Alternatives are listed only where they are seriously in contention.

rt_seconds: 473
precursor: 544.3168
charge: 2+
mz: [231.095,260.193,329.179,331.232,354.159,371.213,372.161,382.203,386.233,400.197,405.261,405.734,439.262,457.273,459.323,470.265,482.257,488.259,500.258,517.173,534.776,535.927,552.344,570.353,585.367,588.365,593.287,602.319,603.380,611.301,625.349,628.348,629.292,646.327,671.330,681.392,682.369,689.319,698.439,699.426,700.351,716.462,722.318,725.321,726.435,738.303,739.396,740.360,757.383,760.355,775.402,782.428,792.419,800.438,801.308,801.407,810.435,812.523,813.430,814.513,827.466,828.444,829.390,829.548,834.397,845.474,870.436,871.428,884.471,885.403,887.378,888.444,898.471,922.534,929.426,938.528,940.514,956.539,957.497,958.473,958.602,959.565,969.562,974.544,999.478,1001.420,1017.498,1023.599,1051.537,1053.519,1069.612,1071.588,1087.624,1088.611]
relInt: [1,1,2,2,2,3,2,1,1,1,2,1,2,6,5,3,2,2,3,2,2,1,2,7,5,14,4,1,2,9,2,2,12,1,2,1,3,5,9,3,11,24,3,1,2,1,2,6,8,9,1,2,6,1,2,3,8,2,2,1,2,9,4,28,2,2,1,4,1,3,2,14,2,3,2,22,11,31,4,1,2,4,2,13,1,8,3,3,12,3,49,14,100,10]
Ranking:
#1 EELKEKAKI	very high, 99%
Modified residues: none
Theoretical neutral mass: 1086.6285 Da
Mass error: -8.7 ppm
Bond coverage: 8 of 8
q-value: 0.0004
Source protein: Nucleosome assembly protein 1-like 1 (NAP1L1, P55209)
Protein positions: 144-152
Neutral mass: 1086.619 Da
Fragment assignments: 260.193 [y2]; 331.232 [y3]; 459.323 [y4]; 588.365 [y5]; 716.462 [y6]; 829.548 [y7]; 958.602 [y8]; 372.161 [b3]; 500.258 [b4]; 629.292 [b5]; 757.383 [b6]; 828.444 [b7]; 956.539 [b8]; 570.353 [y5-H2O]; 698.439 [y6-H2O]; 699.426 [y6-NH3]; 812.523 [y7-NH3]; 354.159 [b3-H2O]; 482.257 [b4-H2O]; 611.301 [b5-H2O]; 739.396 [b6-H2O]; 740.360 [b6-NH3]; 810.435 [b7-H2O]; 405.734 [b7-H2O++]; 938.528 [b8-H2O]; 470.265 [b8-NH3++]; 231.095 [a2]; 800.438 [a7]; 1087.624 [precursor]; 329.179 [internal-EKA]; 386.233 [internal-KEK]; 457.273 [internal-KEKA]; 1088.611 [precursor isotope]

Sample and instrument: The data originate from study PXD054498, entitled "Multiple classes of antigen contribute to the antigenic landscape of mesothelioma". The sample analysed here came from Homo sapiens. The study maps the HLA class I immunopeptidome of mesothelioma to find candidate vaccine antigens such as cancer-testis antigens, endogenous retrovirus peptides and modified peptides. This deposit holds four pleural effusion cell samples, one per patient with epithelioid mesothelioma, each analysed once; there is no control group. Recorded for this sample: material: pleural effusion cells; clinical group: epithelioid malignant pleural mesothelioma; extract: HLA class I peptides (W6/32 immunoprecipitation). Enzyme: none (no digestion step). The experiment used Bruker Daltonics timsTOF series as its mass spectrometer.